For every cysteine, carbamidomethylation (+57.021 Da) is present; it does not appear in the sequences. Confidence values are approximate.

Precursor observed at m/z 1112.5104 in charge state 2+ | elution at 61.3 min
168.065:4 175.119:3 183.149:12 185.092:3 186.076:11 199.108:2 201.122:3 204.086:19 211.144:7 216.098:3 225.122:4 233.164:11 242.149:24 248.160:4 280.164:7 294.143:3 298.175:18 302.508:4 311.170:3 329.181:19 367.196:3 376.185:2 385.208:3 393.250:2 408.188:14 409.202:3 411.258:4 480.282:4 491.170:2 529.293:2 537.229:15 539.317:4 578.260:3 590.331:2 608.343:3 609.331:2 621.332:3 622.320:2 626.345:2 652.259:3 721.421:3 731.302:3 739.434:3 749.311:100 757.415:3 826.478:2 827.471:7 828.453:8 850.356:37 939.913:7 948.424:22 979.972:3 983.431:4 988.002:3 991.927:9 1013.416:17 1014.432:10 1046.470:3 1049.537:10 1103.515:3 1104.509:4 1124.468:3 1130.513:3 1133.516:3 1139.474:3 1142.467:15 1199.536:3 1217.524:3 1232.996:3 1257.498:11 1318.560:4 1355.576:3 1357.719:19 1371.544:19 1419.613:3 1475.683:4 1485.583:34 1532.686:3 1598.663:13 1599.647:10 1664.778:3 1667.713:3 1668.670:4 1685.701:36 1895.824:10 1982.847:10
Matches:
- LQSPISLNNDEYTPDECTK [99%]
Monoisotopic mass: 2223.0001 Da
Matched intensity: 73%
Bond coverage: 15 of 18
From protein: Uncharacterized protein (100119722, A0A7M7G8H0)
Location: 173-191
Neutral mass: 2223.006 Da
Residues whose order the peaks leave open: L1-Q2, P4-I5, T18-K19
Interpreted peaks: y6 = 749.311; y7 = 850.356; y14 = 1685.701; y12 = 1485.583; b2 = 242.149; y16^2 = 948.424; y11 = 1371.544; b3 = 329.181; internal SPI = 298.175; y8 = 1013.416; y4 = 537.229; y9 = 1142.467; y3 = 408.188; y13 = 1598.663; internal PI-CO = 183.149; y10 = 1257.498; y17 = 1982.847; y16 = 1895.824; y17^2 = 991.927; internal SPI-H2O = 280.164; internal PI = 211.144; y16-NH3^2 = 939.913; b2-NH3 = 225.122; y14-NH3 = 1668.670; y2 = 248.160; b13 = 1475.683; y17-NH3^2 = 983.431; b5 = 539.317; internal PISL = 411.258; internal SP = 185.092; y5 = 652.259; b3-H2O = 311.170; y14-H2O = 1667.713; b4-NH3 = 409.202; y6-H2O = 731.302; b6-H2O = 608.343; internal SPIS = 385.208; internal QS = 216.098; y9-H2O = 1124.468; internal IS = 201.122; b7-H2O = 721.421; precursor-H2O^2 = 1103.515; b7 = 739.434; b6 = 626.345; internal TP = 199.108; b6-NH3 = 609.331

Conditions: Source organism: Nasonia vitripennis. Proteolysis: trypsin. Acquisition instrument: Q Exactive HF.